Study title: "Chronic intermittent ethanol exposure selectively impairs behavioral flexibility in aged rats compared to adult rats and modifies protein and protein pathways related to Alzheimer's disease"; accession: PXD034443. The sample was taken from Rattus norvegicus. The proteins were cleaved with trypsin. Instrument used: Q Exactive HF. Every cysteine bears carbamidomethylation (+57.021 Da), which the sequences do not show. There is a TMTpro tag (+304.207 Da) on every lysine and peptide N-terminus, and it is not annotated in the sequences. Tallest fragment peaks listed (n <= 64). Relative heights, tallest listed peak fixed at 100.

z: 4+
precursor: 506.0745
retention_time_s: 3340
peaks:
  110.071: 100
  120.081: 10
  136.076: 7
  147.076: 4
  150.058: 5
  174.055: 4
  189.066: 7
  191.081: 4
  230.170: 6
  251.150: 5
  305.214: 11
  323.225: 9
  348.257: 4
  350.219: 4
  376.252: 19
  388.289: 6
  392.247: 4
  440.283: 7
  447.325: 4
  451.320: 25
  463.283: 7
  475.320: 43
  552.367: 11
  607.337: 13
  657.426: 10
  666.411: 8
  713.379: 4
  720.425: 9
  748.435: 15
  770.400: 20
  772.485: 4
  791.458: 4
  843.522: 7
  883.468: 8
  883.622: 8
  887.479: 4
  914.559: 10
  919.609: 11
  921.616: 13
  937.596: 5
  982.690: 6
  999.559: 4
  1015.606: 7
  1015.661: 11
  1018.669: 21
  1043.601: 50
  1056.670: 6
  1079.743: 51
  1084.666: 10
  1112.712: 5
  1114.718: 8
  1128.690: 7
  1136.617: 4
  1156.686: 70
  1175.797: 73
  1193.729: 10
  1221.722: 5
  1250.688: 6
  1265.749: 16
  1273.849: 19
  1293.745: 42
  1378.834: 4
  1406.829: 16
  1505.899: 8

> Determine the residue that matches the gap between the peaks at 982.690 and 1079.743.
Subtraction gives 97.053, which matches the residue mass of proline (P) (97.053).

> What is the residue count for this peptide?
10 amino acid residues.

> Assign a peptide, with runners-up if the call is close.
{"AVLCPPPVKK": "99%"}

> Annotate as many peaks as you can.
1079.743 is y4; 475.320 is b2; 451.320 is y1; 376.252 is b1; 1273.849 is y6; 748.435 is b4; 305.214 is tag ion; 883.622 is y2; 982.690 is y3; 447.325 is a2; 348.257 is a1

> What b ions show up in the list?
b1, b2 and b4.

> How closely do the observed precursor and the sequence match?
m/z calculated: 506.0745. Resulting error: 0.0 ppm.

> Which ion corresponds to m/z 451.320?
m/z: 451.320 | Ion: y1 | Description: the last residue (K), charge 1+

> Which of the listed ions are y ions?
y1, y2, y3, y4 and y6.